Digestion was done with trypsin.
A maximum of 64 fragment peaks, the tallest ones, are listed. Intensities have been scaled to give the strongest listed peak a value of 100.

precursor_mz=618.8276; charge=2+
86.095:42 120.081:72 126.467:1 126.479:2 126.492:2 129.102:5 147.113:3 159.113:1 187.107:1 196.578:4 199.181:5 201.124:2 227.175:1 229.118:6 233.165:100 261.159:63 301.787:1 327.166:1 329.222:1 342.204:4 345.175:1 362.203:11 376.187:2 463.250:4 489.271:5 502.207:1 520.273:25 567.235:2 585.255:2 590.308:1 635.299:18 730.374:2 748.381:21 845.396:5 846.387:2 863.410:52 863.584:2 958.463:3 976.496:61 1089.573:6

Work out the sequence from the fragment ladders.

Precursor m/z = 618.8276, charge = 2+, neutral mass = 1235.641 Da.

Here is the y series, read from the C-terminus and starting from water plus a proton (19.018):
y1 147.113: +128.095 = K
y3 362.203: +215.090 = perhaps N + T, or Q + S (order unknown)
y4 463.250: +101.047 = T
y5 520.273: +57.023 = G
y6 635.299: +115.026 = D
y7 748.381: +113.082 = L/I
y8 863.410: +115.029 = D
y10 1089.573: +226.163 = a gap consistent with L/I + L/I
Subtracting the last y ion from MH+: 147.07 = F

From a start of one proton (1.007), the b ions read from the N-terminal end:
b2 261.159: +260.152 = perhaps F + L/I (order unknown)
b4 489.271: +228.112 = perhaps D + L/I, or E + V, or M + P (order unknown)
b? 976.496: +487.225 = an unread stretch
Remaining mass between the last b ion and MH+ - H2O: 242.14 = perhaps E + L/I, or K + N (order unknown)

Between the cleavages of b 261.159 and y 1089.573, by the precursor mass: 113.08 = L/I
Between the cleavages of b 261.159 and y 863.410, by the precursor mass: 113.09 = L/I
Between the cleavages of b 976.496 and y 362.203, by the precursor mass: 101.04 = T
Between the cleavages of b 976.496 and y 147.113, by the precursor mass: 114.05 = N

Record: peptide FLIDLDGTTNK, matched; mass 1235.640 Da, calculated. The steps do not tell L from I, so the letters chosen there are not shown by the ladders.

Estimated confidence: 0.99
Annotated peaks:
233.165 → a2
120.081 → F immonium
261.159 → b2
976.496 → b9
863.410 → y8
86.095 → L/I immonium
520.273 → y5
748.381 → y7
635.299 → y6
362.203 → y3
229.118 → ID internal
1089.573 → y10
845.396 → y8-H2O
129.102 → y1-H2O
199.181 → LI-CO internal
489.271 → b4
463.250 → y4
342.204 → LID internal
147.113 → y1
201.124 → ID-CO internal
846.387 → y8-NH3
730.374 → y7-H2O
345.175 → y3-NH3
227.175 → LI internal